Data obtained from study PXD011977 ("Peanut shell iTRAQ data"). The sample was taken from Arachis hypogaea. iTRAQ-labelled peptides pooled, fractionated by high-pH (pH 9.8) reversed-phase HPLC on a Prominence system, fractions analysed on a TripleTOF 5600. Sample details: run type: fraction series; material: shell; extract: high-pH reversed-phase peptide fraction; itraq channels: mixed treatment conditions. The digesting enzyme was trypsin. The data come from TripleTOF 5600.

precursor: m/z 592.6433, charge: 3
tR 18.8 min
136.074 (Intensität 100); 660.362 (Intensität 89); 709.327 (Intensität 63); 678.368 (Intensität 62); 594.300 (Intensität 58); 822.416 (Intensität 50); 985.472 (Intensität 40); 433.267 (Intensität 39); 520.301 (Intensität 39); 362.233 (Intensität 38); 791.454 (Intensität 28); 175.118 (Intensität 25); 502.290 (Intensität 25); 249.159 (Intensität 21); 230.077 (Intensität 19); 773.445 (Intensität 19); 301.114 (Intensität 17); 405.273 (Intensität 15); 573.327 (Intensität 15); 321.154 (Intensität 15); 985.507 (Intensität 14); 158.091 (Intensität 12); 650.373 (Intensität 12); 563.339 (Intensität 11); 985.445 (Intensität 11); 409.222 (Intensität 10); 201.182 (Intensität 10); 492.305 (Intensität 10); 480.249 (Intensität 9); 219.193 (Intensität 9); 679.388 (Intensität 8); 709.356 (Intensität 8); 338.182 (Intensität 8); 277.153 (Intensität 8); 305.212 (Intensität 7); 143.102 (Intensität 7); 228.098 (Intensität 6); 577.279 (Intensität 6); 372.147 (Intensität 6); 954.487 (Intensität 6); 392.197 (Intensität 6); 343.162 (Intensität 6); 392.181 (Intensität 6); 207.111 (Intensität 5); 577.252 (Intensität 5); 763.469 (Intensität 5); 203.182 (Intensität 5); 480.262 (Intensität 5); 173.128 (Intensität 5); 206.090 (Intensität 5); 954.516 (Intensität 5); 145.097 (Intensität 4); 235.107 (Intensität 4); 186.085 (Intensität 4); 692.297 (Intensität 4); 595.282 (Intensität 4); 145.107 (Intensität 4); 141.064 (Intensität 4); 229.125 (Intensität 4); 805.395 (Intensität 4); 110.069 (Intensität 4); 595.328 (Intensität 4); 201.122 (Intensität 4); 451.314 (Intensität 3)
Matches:
  [iTRAQ8plex]-GASASIYLDNAAYR 50%
  [iTRAQ8plex]-GASASIYIDNAAYR 50%
Mass alone cannot separate the I and L versions.
Ion assignments, assuming the first:
y1: 175.118
y2: 338.182
y3: 409.222
y4: 480.262
y5: 594.300
y6: 709.327
y7: 822.416
y8: 985.472
b1: 362.233
b2: 433.267
b3: 520.301
b5: 678.368
b6: 791.454
b7: 954.516
y1-NH3: 158.091
y2-NH3: 321.154
y3-NH3: 392.197
y5-NH3: 577.279
y6-NH3: 692.297
y7-NH3: 805.395
b3-H2O: 502.290
b4-H2O: 573.327
b5-H2O: 660.362
b6-H2O: 773.445
a2: 405.273
a3: 492.305
a5: 650.373
int(SI-CO): 173.128
int(NA): 186.085
int(SI): 201.122
int(AY-CO): 207.111
int(DN): 230.077
int(AY): 235.107
int(IY-CO): 249.159
int(IY): 277.153
int(DNA): 301.114
int(LDN): 343.162
int(YLD): 392.181
imm(Y): 136.074
tag ion: 305.212